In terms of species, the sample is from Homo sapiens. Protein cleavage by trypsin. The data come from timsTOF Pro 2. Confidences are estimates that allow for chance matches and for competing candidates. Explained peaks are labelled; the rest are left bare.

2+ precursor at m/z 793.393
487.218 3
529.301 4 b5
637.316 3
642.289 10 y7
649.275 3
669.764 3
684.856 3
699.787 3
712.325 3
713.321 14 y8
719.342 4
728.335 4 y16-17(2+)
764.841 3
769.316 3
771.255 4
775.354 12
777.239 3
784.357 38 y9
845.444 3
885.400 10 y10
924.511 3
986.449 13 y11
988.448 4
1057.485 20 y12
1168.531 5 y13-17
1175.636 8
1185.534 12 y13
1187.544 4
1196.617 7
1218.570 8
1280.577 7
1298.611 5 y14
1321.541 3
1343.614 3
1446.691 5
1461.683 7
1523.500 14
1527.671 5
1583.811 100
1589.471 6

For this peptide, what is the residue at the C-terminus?
Serine (S).

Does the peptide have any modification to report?
Nope.

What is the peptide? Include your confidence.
{"ISSIQATTAAGSGHPTS": "99%"}

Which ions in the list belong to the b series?
b5.

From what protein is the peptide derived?
Transketolase (TKT, P29401), residues 24 to 40.

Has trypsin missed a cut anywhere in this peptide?
There are none.